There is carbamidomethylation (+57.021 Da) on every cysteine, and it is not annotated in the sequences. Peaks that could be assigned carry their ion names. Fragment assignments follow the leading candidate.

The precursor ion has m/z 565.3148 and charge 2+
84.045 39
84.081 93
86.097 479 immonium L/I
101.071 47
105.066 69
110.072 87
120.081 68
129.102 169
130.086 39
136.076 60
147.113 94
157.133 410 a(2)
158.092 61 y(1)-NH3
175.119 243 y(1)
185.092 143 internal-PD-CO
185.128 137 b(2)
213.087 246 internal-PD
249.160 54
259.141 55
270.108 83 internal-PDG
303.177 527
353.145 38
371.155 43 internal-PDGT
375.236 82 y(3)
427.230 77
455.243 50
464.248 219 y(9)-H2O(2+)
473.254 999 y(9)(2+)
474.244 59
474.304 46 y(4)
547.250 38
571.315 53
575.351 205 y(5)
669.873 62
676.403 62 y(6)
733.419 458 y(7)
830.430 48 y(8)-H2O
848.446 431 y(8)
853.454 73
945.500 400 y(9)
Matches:
- ALPDGTTVTVR 99%
Modified residues: none
Elemental formula: C48H84N14O17
Calculated mass: 1128.6139 Da
Bonds covered: 8 of 10
Protein match: Sorting nexin-27 (SNX27, Q96L92)
Position in protein: 280-290

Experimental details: The sample material stems from Homo sapiens. Conditions of this sample: run type: fraction series; strain: MHCC97H; material: cells; health: hepatocellular carcinoma; method: Q Exactive, data-dependent LC-MS/MS; fraction: fraction 2. Fragmentation = HCD.